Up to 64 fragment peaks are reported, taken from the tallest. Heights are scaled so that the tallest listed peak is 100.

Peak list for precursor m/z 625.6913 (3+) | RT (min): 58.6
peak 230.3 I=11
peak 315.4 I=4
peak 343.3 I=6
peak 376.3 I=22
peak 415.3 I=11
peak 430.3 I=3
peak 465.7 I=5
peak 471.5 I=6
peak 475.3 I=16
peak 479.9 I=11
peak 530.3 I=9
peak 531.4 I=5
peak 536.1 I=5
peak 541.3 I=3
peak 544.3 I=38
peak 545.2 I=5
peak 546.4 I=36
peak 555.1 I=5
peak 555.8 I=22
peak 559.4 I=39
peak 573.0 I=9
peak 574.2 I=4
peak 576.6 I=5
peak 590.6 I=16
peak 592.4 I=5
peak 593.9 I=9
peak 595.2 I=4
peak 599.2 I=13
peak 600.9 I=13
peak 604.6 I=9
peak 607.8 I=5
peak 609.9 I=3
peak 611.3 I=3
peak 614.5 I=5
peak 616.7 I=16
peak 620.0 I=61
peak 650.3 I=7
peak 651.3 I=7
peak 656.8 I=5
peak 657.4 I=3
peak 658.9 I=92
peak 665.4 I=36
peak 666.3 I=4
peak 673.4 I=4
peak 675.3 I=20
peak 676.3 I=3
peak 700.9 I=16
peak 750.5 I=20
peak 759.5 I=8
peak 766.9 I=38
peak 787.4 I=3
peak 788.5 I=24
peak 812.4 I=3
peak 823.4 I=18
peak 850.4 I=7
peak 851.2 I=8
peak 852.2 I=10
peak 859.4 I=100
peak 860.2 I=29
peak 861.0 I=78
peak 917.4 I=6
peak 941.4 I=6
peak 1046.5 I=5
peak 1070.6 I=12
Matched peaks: 376.3: y1 | 475.3: y2 | 546.4: y3 | 675.3: y4 | 788.5: y5 | 917.4: y6 | 1046.5: y7 | 658.9: y9 2+ | 766.9: y11 2+ | 343.3: b1 | 430.3: b2 | 559.4: b3 | 673.4: b4 | 415.3: b5 2+ | 479.9: b6 2+ | 544.3: b7 2+ | 600.9: b8 2+ | 665.4: b9 2+ | 700.9: b10 2+ | 750.5: b11 2+ | 657.4: y4-H2O | 541.3: b3-H2O | 812.4: b5-NH3 | 941.4: b6-NH3 | 1070.6: b7-NH3 | 620.0: parent-H2O 3+ | 676.3: y4 13C
Peptide candidates:
  (tmt)-ISENREEIEAVK(tmt)	high, 99%
Modified residues: a TMT 6/10/11-plex tag on the N-terminus and a TMT 6/10/11-plex tag on K12
Mass error: +0.3 ppm
Matched intensity: 54%
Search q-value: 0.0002
Protein match: Guanine deaminase (Gda, Q9R111)
Taxon: Mus musculus
Neutral mass: 1874.052 Da

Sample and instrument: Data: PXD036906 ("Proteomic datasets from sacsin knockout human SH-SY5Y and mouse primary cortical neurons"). Sampled organism(s): Mus musculus. Protein digestion was performed with trypsin. Fragmentation type: CID. Low-resolution MS/MS; allow 0.5 m/z on fragment masses.